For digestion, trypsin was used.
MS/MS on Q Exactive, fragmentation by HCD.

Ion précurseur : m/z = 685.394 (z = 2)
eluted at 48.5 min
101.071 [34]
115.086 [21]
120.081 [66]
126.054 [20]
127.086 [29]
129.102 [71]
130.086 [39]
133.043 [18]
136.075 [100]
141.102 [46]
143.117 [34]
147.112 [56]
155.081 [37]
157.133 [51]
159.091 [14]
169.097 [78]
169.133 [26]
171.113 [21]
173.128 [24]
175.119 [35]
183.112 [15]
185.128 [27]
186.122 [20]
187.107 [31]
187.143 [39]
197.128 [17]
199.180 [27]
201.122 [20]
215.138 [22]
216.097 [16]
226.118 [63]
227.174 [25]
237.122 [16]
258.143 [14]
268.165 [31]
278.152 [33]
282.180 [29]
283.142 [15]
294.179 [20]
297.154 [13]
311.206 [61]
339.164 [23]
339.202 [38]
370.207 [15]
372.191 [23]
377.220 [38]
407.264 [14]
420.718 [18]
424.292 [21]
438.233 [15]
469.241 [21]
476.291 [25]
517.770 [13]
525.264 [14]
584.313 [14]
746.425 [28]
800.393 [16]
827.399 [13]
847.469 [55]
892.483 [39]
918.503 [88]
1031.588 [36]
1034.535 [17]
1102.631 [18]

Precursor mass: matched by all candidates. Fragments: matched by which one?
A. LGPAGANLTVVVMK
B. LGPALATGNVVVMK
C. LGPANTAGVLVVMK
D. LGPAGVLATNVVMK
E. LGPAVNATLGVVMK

B.

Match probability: 0.99
Labelled peaks:
147.112: y1
278.152: y2
377.220: y3
476.291: y4
746.425: y7
847.469: y8
918.503: y9
1031.588: y10
1102.631: y11
171.113: b2
268.165: b3
339.202: b4
129.102: y1-H2O
130.086: y1-NH3
143.117: a2
311.206: a4
226.118: GPA internal
282.180: PAL internal
370.207: GNVV internal